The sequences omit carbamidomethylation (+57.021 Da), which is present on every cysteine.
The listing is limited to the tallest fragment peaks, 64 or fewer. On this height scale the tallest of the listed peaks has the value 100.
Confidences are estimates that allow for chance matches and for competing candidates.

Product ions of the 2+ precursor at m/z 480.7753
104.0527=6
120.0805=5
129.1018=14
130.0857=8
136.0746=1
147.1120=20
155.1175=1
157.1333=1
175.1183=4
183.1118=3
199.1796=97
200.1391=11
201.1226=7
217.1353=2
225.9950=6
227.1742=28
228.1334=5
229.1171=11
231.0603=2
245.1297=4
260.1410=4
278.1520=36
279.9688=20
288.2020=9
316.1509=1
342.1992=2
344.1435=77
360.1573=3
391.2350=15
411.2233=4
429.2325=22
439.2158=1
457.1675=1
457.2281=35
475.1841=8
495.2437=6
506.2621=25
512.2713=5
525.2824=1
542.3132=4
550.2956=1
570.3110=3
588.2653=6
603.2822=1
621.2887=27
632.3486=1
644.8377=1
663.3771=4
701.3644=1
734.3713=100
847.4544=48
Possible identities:
#1 ILLDDLMK 0.99
Modifications: none | Elemental formula: C43H77N9O13S | Precursor mass error: -0.1 ppm | Intensity explained: 83% | Bond coverage: 7 of 7 | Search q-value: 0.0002 | Protein: Leucine-rich repeat serine/threonine-protein kinase 2 (LRRK2, Q5S007) | Stretches of unproven order: none
What each peak is:
104.0527 → M immonium
129.1018 → y(1)-H2O
130.0857 → y(1)-NH3
147.1120 → y(1)
199.1796 → a(2)
201.1226 → internal LD-CO
217.1353 → internal LM-CO
227.1742 → b(2)
229.1171 → internal LD
231.0603 → internal DD
245.1297 → internal LM
260.1410 → y(2)-H2O
278.1520 → y(2)
342.1992 → internal LLD
344.1435 → internal LDD
360.1573 → internal DLM
391.2350 → y(3)
457.2281 → internal LLDD
475.1841 → internal DDLM
506.2621 → y(4)
542.3132 → a(5)
570.3110 → b(5)
603.2822 → y(5)-H2O
621.2887 → y(5)
734.3713 → y(6)
847.4544 → y(7)

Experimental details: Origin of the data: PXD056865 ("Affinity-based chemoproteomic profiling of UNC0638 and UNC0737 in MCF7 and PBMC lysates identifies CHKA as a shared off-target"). Taxonomy: Homo sapiens. Experimental condition: strain: peripheral blood mononuclear cells; material: whole cell lysate; extract: affinity pull-down on immobilised UNC0965 (biotinylated UNC0638). Proteolysis: trypsin. Data were collected on Q Exactive. Charge deconvolution was applied to those fragments whose charge was readable.